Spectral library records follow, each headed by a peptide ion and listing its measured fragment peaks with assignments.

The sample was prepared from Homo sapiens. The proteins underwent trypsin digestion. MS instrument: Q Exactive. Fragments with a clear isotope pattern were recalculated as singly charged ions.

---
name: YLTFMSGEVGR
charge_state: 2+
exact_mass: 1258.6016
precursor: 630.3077
ms2:
  983.457: 999  # y9
  735.344: 467  # y7
  249.159: 436  # a2
  882.408: 399  # y8
  604.305: 358  # y6
  277.154: 204  # b2
  221.128: 144  # internal TF-CO
  517.271: 122  # y5
  360.191: 108  # b3-H2O
  249.122: 79  # internal TF
  331.207: 72  # y3
  175.120: 48  # y1
  201.123: 30
  378.202: 29  # b3
  884.423: 29
  203.118: 26
  326.008: 26
  479.264: 26
  227.175: 23
  460.247: 21  # y4
  232.139: 19  # y2
  280.030: 19
  205.213: 18
  215.111: 18  # y2-NH3
  273.332: 18
  159.112: 18
  174.075: 17
  166.274: 16
Chance of being right: 99%

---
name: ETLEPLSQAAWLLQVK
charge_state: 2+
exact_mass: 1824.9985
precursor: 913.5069
ms2:
  1353.775: 999  # y12
  1143.637: 272  # y10
  326.167: 161  # b3-H2O
  1075.477: 138
  213.085: 117  # b2-H2O
  928.553: 87  # y8
  183.147: 82  # internal PL-CO
  442.261: 75
  231.095: 68  # b2
  753.371: 63
  159.090: 62  # immonium W
  487.319: 61  # y4
  786.478: 61  # y6
  211.142: 60  # internal PL
  857.514: 59  # y7
  243.131: 58  # internal LE
  426.230: 56  # internal PLSQ
  308.158: 54
  280.162: 53  # internal PLS-H2O
  600.402: 51  # y5
  298.172: 48  # internal PLS
  454.224: 47
  473.217: 46  # b4
  341.141: 43
  344.176: 40  # b3
  572.211: 25
  403.171: 24
  981.531: 24
  643.247: 23
  147.111: 23  # y1
  568.308: 22
  1377.447: 22
  374.237: 22  # y3
  1108.608: 21
  1056.618: 20  # y9
  203.101: 20  # a2
  867.470: 19
  1048.511: 19
  246.179: 18  # y2
  187.070: 18
Chance of being right: 99%

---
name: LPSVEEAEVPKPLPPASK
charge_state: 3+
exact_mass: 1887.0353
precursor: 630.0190
ms2:
  1774.956: 999  # y17
  1677.904: 442  # y16
  934.570: 365  # y9
  499.287: 341  # y5
  709.424: 295  # y7
  1491.804: 256  # y14
  226.155: 158  # internal PK
  351.166: 121
  742.326: 117
  413.244: 108
  183.149: 85  # a2
  211.144: 80  # b2
  284.160: 74  # internal PSV
  199.144: 69
  795.942: 64  # y15++
  1233.722: 64  # y12
  427.250: 64
  253.118: 59
  593.320: 58
  159.113: 57  # internal SV-CO
  1362.760: 54  # y13
  841.389: 52
  266.150: 50  # internal PPA
  402.233: 47  # y4
  185.092: 47  # internal PS
  187.108: 43  # internal SV
  645.267: 43
  234.145: 41  # y2
  855.410: 39  # b8
  247.144: 39
  542.246: 38  # internal PSVEE
  157.097: 37  # internal PS-CO
  328.187: 36
  229.118: 36  # internal VE
  526.323: 36
  624.344: 34  # parent-NH3+++
  726.354: 33
  490.264: 32
  466.190: 32
  379.161: 32
Chance of being right: 99%

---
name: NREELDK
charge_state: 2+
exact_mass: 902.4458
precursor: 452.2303
ms2:
  903.454: 999  # parent
  757.348: 362  # b6
  529.238: 215  # b4
  642.322: 125  # b5
  886.431: 98
  147.113: 95  # y1
  262.140: 83  # y2
  775.362: 55
  614.326: 38  # a5
  740.319: 34  # b6-NH3
  400.196: 31  # b3
  501.243: 31  # a4
  226.118: 30
  685.365: 25
  271.151: 25  # b2
  375.224: 25  # y3
  254.125: 21  # b2-NH3
  245.114: 19  # y2-NH3
  774.374: 17
  443.225: 16  # parent-H2O++
  512.212: 14  # b4-NH3
Chance of being right: 99%

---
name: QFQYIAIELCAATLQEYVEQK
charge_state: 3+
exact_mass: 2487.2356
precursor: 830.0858
ms2:
  993.495: 999  # b8
  923.439: 845  # y7
  751.371: 664  # b6
  387.162: 600  # b3-NH3
  864.452: 509  # b7
  666.340: 505  # y5
  795.381: 488  # y6
  386.201: 480  # y3-H2O
  1036.526: 442  # y8
  404.207: 424  # y3
  906.413: 416  # y7-NH3
  503.277: 396  # y4
  1209.589: 386
  1138.579: 380  # y9 iso1
  550.224: 374  # b4-NH3
  1137.566: 370  # y9
  1191.577: 346  # b10-H2O
  734.344: 337  # b6-NH3
  1106.583: 320  # b9
  1382.652: 309  # y12
  1279.640: 303  # y11
  680.334: 294  # b5
  1209.599: 283  # b10
  258.103: 256
  663.309: 220  # b5-NH3
  275.170: 210  # y2
  258.142: 188  # y2-NH3
  1208.613: 169  # y10
  231.111: 160
  976.478: 150  # b8-NH3
  276.132: 145  # b2
  567.249: 141  # b4
  733.354: 131  # b6-H2O
  243.132: 127  # internal IE
  248.137: 125  # a2
  880.413: 123
  975.488: 120  # b8-H2O
  147.111: 116  # y1
  217.099: 113  # internal LC
  314.168: 113  # internal AIE
Chance of being right: 99%